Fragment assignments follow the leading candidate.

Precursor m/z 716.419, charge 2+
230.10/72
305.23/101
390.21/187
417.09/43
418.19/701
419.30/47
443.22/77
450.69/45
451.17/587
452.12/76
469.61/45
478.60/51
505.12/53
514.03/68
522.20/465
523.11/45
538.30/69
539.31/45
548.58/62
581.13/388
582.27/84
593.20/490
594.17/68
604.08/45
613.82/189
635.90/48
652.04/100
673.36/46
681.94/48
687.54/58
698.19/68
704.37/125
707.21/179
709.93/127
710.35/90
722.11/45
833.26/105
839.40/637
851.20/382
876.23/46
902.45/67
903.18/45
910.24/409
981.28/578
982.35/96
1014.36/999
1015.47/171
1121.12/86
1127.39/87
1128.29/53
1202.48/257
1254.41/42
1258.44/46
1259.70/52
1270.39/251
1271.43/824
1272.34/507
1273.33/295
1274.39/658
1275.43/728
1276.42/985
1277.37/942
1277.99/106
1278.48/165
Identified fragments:
| m/z | ion |
|---|---|
| 451.17 | y1 |
| 522.20 | y2 |
| 593.20 | y3 |
| 722.11 | y4 |
| 851.20 | y5 |
| 1014.36 | y6 |
| 418.19 | b1 |
| 581.13 | b2 |
| 709.93 | b3 |
| 839.40 | b4 |
| 910.24 | b5 |
| 981.28 | b6 |
| 505.12 | y2-NH3 |
| 704.37 | y4-H2O |
| 833.26 | y5-H2O |
| 390.21 | a1 |
| 707.21 | p-H2O(2+) |
| 419.30 | b1+i |
| 452.12 | y1+i |
| 523.11 | y2+i |
| 582.27 | b2+i |
| 594.17 | y3+i |
| 982.35 | b6+i |
| 1015.47 | y6+i |
First choice: [TMTpro]-LYEEAAK[TMTpro] 99%
Molecular formula: C53[13C]14H108N10[15N]4O19
Monoisotopic mass: 1430.8266 Da
Backbone bonds with an ion: 6 of 6
Precursor neutral mass: 1430.823 Da
Order taken from the database: none

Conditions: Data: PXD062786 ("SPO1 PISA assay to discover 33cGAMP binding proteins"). The sample under study is from Bacillus phage SPO1. Infected lysate plus ligand (200 µM) heated 48–58 °C; soluble fraction reduced, alkylated, precipitated, trypsin/LysC digested, TMTpro 16-plex labelled, pooled, high-pH fractionated (6); Orbitrap Eclipse with FAIMS, 180-min nanoLC, SPS-MS3 quantification. Enzyme used for proteolysis: trypsin. Instrument: Orbitrap Eclipse (fragmentation by CID). Fragment m/z values are accurate only to about 0.5.